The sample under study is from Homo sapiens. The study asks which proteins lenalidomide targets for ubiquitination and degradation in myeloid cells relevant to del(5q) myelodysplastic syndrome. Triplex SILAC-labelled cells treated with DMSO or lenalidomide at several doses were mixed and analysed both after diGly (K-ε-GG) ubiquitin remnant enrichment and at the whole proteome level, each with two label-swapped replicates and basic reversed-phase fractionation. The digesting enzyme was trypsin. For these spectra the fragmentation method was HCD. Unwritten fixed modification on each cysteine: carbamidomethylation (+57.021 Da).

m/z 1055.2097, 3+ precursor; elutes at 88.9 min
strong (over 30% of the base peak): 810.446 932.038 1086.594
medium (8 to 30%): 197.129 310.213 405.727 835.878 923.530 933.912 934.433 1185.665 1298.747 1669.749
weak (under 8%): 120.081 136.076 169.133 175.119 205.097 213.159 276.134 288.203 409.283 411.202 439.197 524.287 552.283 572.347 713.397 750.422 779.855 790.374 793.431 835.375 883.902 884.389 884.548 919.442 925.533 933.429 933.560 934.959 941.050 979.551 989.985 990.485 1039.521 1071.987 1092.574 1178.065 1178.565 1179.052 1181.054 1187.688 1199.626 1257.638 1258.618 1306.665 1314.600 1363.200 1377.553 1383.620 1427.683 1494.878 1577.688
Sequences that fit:
1. FGAYIVDGLRECCQPVLVYIPPQAELR, probability 99%
Modified residues: only the fixed ones
Formula: C143H223N37O40S2
Calculated mass: 3162.5994 Da
Precursor mass error: +2.5 ppm
Bonds covered: 16 of 26
Precursor neutral mass: 3162.607 Da
Annotation: 120.08 -> immonium F; 136.08 -> immonium Y; 169.13 -> internal PV-CO; 175.12 -> y1; 197.13 -> internal PV; 205.10 -> b2; 213.16 -> internal IV; 276.13 -> b3; 288.20 -> y2; 310.21 -> internal PVL; 405.73 -> y7^2; 409.28 -> internal PVLV; 411.20 -> a4; 439.20 -> b4; 524.29 -> a5; 552.28 -> b5; 572.35 -> internal PVLVY; 713.40 -> y6; 810.45 -> y7; 835.38 -> b14^2; 835.88 -> b14^2 13C; 883.90 -> b15^2; 923.53 -> y8; 933.43 -> b16^2; 989.99 -> b17^2; 990.49 -> b17^2 13C; 1039.52 -> b18^2; 1086.59 -> y9; 1092.57 -> b10; 1185.67 -> y10; 1199.63 -> y20^2; 1298.75 -> y11; 1306.67 -> y22^2; 1363.20 -> y23^2; 1494.88 -> y13; 1669.75 -> b14